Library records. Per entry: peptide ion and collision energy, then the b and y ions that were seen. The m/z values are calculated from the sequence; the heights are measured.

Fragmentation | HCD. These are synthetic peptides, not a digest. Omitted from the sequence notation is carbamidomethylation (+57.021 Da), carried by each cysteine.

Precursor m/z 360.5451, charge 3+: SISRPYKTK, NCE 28
147.113 13 [y1]
201.123 6 [b2]
222.632 1 [b4++]
248.160 11 [y2]
318.689 1 [y5++]
376.255 1 [y3]
396.740 1 [y6++]
440.256 100 [y7++]
444.257 1 [b4]
467.261 1 [b8++]
496.798 12 [y8++]
539.319 1 [y4]
636.372 6 [y5]

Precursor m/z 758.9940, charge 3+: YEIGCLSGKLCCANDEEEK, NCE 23
147.113 2 [y1]
276.155 4 [y2]
293.113 85 [b2]
405.198 1 [y3]
406.197 13 [b3]
463.219 4 [b4]
497.693 1 [y8++]
504.745 1 [b9++]
534.241 3 [y4]
561.287 1 [b10++]
577.708 3 [y9++]
623.249 5 [b5]
634.250 2 [y10++]
641.302 1 [b11++]
649.268 2 [y5]
698.298 2 [y11++]
721.317 1 [b12++]
726.808 16 [y12++]
736.333 5 [b6]
756.836 1 [b13++]
763.310 4 [y6]
770.324 39 [y13++]
813.857 1 [b14++]
823.365 2 [b7]
826.866 29 [y14++]
834.348 4 [y7]
871.371 1 [b15++]
880.387 1 [b8]
906.882 22 [y15++]
935.392 100 [y16++]
935.892 83 [b16++]
991.934 86 [y17++]
994.378 6 [y8]
1000.413 1 [b17++]
1008.482 1 [b9]
1056.456 8 [y18++]
1064.935 1 [b18++]
1121.566 1 [b10]
1154.409 5 [y9]
1267.493 2 [y10]
1281.597 1 [b11]
1452.609 1 [y12]
1539.641 1 [y13]

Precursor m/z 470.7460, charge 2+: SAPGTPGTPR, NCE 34
159.076 8 [b2]
175.119 2 [y1]
256.129 34 [b3]
264.150 21 [y5++]
272.172 5 [y2]
313.151 1 [b4]
314.674 5 [y6++]
373.219 3 [y3]
391.711 33 [y8++]
414.198 1 [b5]
427.230 1 [y9++]
430.241 9 [y4]
511.251 1 [b6]
527.294 100 [y5]
628.341 11 [y6]
685.363 31 [y7]
782.416 20 [y8]

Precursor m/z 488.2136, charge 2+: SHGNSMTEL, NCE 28
132.102 100 [y1]
225.098 22 [b2]
261.145 17 [y2]
282.120 8 [b3]
358.145 10 [b7++]
362.192 11 [y3]
396.163 13 [b4]
483.195 31 [b5]
614.235 60 [b6]
715.283 49 [b7]
844.325 94 [b8]

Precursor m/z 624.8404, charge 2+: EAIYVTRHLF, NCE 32
166.086 9 [y1]
201.087 54 [b2]
279.170 9 [y2]
314.171 21 [b3]
416.229 6 [y3]
417.229 2 [b7++]
468.259 15 [y7++]
477.234 7 [b4]
485.759 7 [b8++]
524.801 8 [y8++]
542.301 7 [b9++]
560.319 6 [y9++]
572.330 9 [y4]
673.378 44 [y5]
772.446 58 [y6]
833.452 11 [b7]
935.510 100 [y7]
970.510 14 [b8]
1048.594 15 [y8]

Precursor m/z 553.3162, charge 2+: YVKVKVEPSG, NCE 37
163.071 22 [y2]
260.124 100 [y3]
263.139 20 [b2]
389.167 7 [y4]
391.234 6 [b3]
422.250 22 [y8++]
471.785 5 [y9++]
472.284 14 [b8++]
488.235 2 [y5]
490.302 20 [b4]
515.800 1 [b9++]
616.330 29 [y6]
618.397 3 [b5]
715.398 38 [y7]
717.466 6 [b6]
843.493 68 [y8]
846.508 15 [b7]
942.562 7 [y9]
943.561 3 [b8]

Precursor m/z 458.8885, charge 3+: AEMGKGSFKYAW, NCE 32
201.087 61 [b2]
205.097 100 [y1]
276.134 43 [y2]
493.758 17 [y8++]
522.269 26 [y9++]
567.293 12 [y4]
587.789 34 [y10++]
652.311 9 [y11++]
714.361 11 [y5]
801.393 7 [y6]
858.414 31 [y7]
1043.531 8 [y9]

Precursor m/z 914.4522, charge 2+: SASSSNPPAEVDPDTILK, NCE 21
147.113 3 [y1]
159.076 1 [b2]
246.108 1 [b3]
260.197 5 [y2]
333.140 2 [b4]
373.281 2 [y3]
420.173 3 [b5]
474.329 1 [y4]
534.215 26 [b6]
599.322 1 [y11++]
631.268 7 [b7]
647.848 100 [y12++]
686.408 20 [y6]
704.870 11 [y13++]
748.386 3 [y14++]
791.902 5 [y15++]
799.358 3 [b9]
801.435 13 [y7]
835.418 9 [y16++]
900.504 11 [y8]
928.401 4 [b10]
1027.469 4 [b11]
1029.546 9 [y9]
1100.583 2 [y10]
1142.496 5 [b12]
1197.636 22 [y11]
1294.689 97 [y12]
1408.732 7 [y13]
1495.764 2 [y14]
1568.708 1 [b16]

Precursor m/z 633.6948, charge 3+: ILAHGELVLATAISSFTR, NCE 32
175.119 8 [y1]
227.175 12 [b2]
276.167 5 [y2]
417.248 11 [b8++]
423.235 9 [y3]
435.271 4 [b4]
473.790 17 [b9++]
509.308 5 [b10++]
510.267 30 [y4]
597.299 100 [y5]
621.336 15 [b6]
710.383 90 [y6]
734.420 36 [b7]
781.420 45 [y7]
833.488 94 [b8]
882.468 37 [y8]
946.572 36 [b9]
953.505 29 [y9]
1017.609 17 [b10]
1066.589 11 [y10]

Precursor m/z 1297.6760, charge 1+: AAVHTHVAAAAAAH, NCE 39
379.209 85 [b4]
480.257 100 [b5]
617.315 87 [b6]
716.384 73 [b7]
787.421 36 [b8]
858.458 50 [b9]

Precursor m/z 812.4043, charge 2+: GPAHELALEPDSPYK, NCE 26
147.113 10 [y1]
155.081 7 [b2]
226.119 3 [b3]
310.176 3 [y2]
363.178 44 [b4]
407.229 39 [y3]
492.220 64 [b5]
494.261 67 [y4]
605.304 59 [b6]
609.288 5 [y5]
609.293 5 [b12++]
631.319 1 [y11++]
657.820 2 [b13++]
676.341 49 [b7]
699.849 95 [y12++]
706.341 100 [y6]
735.367 11 [y13++]
739.352 3 [b14++]
783.894 9 [y14++]
789.425 48 [b8]
835.383 43 [y7]
918.468 84 [b9]
948.467 48 [y8]
1019.504 61 [y9]
1130.548 29 [b11]
1132.589 66 [y10]
1217.580 17 [b12]
1261.631 51 [y11]
1398.690 9 [y12]
1469.727 9 [y13]
1477.696 6 [b14]

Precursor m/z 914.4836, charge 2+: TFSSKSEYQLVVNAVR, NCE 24
175.119 18 [y1]
249.123 18 [b2]
274.187 6 [y2]
336.155 8 [b3]
345.224 10 [y3]
423.187 10 [b4]
459.267 29 [y4]
551.282 25 [b5]
558.336 38 [y5]
638.314 20 [b6]
657.404 30 [y6]
703.394 23 [y12++]
746.910 27 [y13++]
767.357 26 [b7]
770.488 24 [y7]
790.426 86 [y14++]
863.960 9 [y15++]
898.547 27 [y8]
930.420 15 [b8]
1058.479 11 [b9]
1061.610 41 [y9]
1171.563 15 [b10]
1190.653 28 [y10]
1270.631 21 [b11]
1277.685 100 [y11]
1369.700 12 [b12]
1405.780 10 [y12]
1483.743 4 [b13]
1492.812 4 [y13]
1579.844 10 [y14]
1653.848 9 [b15]

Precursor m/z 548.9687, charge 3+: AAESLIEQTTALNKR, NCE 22
143.081 37 [b2]
175.119 1 [y1]
272.124 11 [b3]
351.716 1 [y6++]
359.156 5 [b4]
402.240 1 [y7++]
417.257 1 [y3]
466.270 5 [y8++]
472.240 7 [b5]
530.791 29 [y9++]
585.324 3 [b6]
587.333 59 [y10++]
643.875 26 [y11++]
687.391 73 [y12++]
702.426 1 [y6]
751.912 100 [y13++]
787.431 14 [y14++]
803.473 1 [y7]
931.532 1 [y8]

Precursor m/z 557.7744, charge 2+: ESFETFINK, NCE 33
147.113 19 [y1]
217.082 11 [b2]
261.156 100 [y2]
261.158 100 [y4++]
364.150 5 [b3]
374.240 47 [y3]
449.737 3 [y7++]
493.193 1 [b4]
521.308 43 [y4]
594.241 3 [b5]
622.356 72 [y5]
751.398 39 [y6]
898.467 18 [y7]
985.499 5 [y8]